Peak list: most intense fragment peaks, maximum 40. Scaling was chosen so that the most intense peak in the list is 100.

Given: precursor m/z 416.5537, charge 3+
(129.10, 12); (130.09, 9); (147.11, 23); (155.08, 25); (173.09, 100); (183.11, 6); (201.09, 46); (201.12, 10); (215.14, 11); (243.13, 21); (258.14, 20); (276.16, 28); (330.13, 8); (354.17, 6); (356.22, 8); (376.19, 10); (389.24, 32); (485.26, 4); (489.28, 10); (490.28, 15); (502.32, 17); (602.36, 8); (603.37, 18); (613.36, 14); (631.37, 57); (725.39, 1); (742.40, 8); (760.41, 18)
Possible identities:
  KEETENKLEK | high, 99%
Chemical formula: C52H90N14O21
Calculated mass: 1246.6405 Da
Mass error: -1.0 ppm
Share of listed intensity explained: 23%
Cleavages seen: 4 of 9
Protein: E3 ubiquitin-protein ligase DZIP3 (DZIP3, Q86Y13)
Order not shown by the fragments: K1-E2, E3-K7
Fragment annotation: {"y1-H2O": 129.10, "y1-NH3": 130.09, "y1": 147.11, "b2": 258.14, "y2": 276.16, "y3": 389.24}

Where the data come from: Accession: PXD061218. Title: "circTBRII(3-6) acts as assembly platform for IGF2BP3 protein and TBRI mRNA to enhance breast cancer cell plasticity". Sample from Homo sapiens. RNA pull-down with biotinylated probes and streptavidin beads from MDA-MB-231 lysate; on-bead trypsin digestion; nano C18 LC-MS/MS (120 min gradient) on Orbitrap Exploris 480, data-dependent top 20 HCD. The proteins had been digested by trypsin. Acquired on Orbitrap Exploris 480 with HCD.